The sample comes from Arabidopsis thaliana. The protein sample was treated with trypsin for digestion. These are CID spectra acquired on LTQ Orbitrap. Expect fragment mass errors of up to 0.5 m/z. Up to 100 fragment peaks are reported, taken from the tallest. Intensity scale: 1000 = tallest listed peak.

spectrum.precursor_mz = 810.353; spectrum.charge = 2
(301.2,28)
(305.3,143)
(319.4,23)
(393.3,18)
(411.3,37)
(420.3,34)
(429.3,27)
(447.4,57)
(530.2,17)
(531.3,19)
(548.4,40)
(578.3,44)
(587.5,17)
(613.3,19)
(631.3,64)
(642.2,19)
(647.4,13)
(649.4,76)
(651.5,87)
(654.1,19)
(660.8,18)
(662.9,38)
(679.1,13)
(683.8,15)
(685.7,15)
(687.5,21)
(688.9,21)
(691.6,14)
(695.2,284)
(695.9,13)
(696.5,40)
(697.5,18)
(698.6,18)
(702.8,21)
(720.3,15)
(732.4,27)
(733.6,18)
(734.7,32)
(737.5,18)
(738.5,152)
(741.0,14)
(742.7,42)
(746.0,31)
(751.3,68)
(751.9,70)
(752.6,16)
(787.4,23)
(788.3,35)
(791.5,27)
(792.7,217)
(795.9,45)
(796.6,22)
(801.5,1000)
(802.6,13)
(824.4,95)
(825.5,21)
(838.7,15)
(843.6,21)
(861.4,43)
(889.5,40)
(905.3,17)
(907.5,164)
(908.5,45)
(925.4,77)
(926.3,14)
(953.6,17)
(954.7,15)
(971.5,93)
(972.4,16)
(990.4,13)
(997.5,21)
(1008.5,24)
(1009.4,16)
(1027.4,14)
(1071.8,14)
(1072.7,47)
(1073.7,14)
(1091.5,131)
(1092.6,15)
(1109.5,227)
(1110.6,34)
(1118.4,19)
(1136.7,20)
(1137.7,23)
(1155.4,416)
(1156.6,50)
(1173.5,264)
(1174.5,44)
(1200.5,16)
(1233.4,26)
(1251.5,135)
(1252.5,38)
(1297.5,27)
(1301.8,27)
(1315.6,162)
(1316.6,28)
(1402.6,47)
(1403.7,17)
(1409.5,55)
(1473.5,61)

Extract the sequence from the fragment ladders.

The precursor at m/z 810.353, charge 2+, has a neutral mass of 1618.691 Da.

Beginning at water plus a proton (19.018), read the y ions from the C-terminus:
y? 305.3: +286.3 = residues left unassigned
y? 420.3: +115.0 = D
y? 548.4: +128.1 = K/Q
y? 824.4: +276.0 = tentatively E + F, or E + M(+15.99), or L/I + Y, order unknown
y? 971.5: +147.1 = a gap consistent with F, or M(+15.99)
y? 1173.5: +202.0 = tentatively A + M, or D + S, or T + T, order unknown
y? 1301.8: +128.3 = K/Q
From the final y ion to the whole peptide (MH+): 317.9 = residues left unassigned

Stepping through the b ions from the N-terminus, beginning from a proton (1.007):
b? 447.4: +446.4 = residues left unassigned
b? 649.4: +202.0 = tentatively A + M, or D + S, or T + T, order unknown
b? 796.6: +147.2 = a gap consistent with F, or M(+15.99)
b? 925.4: +128.8 = E
b? 1315.6: +390.2 = residues left unassigned
b? 1402.6: +87.0 = S
b? 1473.5: +70.9 = A
Delta mass, final b ion to full peptide (MH+ minus water): 128.2 = K/Q

Across the two ladders, b 925.4 to the complement of y 548.4: 146.9 = F

The steps fix {317.9}(K/Q){202.0}{147.2}EF(K/Q)DSA(K/Q), where a mass stands for residues that they leave open.

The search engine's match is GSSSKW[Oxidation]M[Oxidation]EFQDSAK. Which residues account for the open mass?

- GSSS: calculated 318.118, observed 317.9
- W[Oxidation]: calculated 202.074, observed 202.0
- M[Oxidation]: calculated 147.035, observed 147.2
Total: 1618.693 Da calculated, 1618.691 Da from the precursor.

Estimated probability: 90%
Peak assignments: 301.2 = b4-H2O, 305.3 = y3, 420.3 = y4, 429.3 = b5-H2O, 447.4 = b5, 548.4 = y5, 631.3 = b6-H2O, 649.4 = b6, 651.5 = y10++, 695.2 = y6 or y11++, 738.5 = y12++, 796.6 = b7, 801.5 = prec-H2O++, 824.4 = y7, 825.5 = y7 isotope, 907.5 = b8-H2O, 925.4 = b8, 926.3 = b8 isotope, 971.5 = y8, 972.4 = y8 isotope, 1155.4 = y9-H2O, 1173.5 = y9, 1174.5 = y9 isotope, 1297.5 = b11-H2O, 1301.8 = y10, 1315.6 = b11, 1316.6 = b11 isotope, 1402.6 = b12, 1403.7 = b12 isotope, 1473.5 = b13